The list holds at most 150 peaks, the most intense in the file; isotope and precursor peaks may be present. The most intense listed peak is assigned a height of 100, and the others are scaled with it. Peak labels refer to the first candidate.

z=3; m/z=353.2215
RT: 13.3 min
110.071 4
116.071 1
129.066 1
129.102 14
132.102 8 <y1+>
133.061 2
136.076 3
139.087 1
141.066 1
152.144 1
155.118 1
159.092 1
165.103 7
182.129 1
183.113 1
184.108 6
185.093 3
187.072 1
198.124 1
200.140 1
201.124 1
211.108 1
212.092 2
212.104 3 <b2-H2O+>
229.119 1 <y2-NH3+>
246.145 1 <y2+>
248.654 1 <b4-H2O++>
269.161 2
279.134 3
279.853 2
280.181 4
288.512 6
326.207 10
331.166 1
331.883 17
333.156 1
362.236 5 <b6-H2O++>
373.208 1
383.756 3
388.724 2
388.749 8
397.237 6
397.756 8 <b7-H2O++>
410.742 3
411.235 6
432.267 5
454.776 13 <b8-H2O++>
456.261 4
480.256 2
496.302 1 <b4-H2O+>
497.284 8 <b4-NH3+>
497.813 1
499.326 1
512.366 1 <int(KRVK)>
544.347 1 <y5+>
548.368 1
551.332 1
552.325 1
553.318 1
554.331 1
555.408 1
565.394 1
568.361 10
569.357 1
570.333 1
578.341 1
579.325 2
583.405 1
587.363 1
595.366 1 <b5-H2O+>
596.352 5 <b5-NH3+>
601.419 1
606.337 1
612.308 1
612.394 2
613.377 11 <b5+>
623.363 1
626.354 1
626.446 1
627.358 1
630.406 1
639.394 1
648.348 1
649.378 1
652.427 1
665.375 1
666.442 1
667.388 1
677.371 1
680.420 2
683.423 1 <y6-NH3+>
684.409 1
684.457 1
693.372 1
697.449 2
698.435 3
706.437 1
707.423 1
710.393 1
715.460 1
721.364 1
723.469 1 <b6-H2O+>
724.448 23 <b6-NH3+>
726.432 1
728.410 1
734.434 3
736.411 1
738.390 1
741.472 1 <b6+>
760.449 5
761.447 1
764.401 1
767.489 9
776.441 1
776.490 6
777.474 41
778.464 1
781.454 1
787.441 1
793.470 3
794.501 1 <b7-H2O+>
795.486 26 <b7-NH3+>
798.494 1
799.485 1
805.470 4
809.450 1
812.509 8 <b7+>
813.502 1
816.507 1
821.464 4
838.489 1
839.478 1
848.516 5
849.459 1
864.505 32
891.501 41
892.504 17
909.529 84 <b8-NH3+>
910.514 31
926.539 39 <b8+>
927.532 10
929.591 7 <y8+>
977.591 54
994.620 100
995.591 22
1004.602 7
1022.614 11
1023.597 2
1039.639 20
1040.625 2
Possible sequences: {"QTKRVKANL": 0.95}
Modified residues: none | Molecular formula: C45H84N16O13 | Monoisotopic mass: 1056.6404 Da | Share of listed intensity explained: 29% | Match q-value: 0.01 | Protein: Myosin-9 (MYH9, P35579) | Residues: 1207-1215 | Precursor neutral mass: 1056.643 Da

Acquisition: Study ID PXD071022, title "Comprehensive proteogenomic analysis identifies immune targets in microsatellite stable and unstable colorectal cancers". The sample is from Homo sapiens. Recorded for this sample: material: primary tumor tissue (colon); clinical group: colorectal adenocarcinoma; extract: HLA class I peptides (W6/32 immunoprecipitation). No digest: the peptides were measured without adding a protease. The instrument in this experiment was Orbitrap Ascend.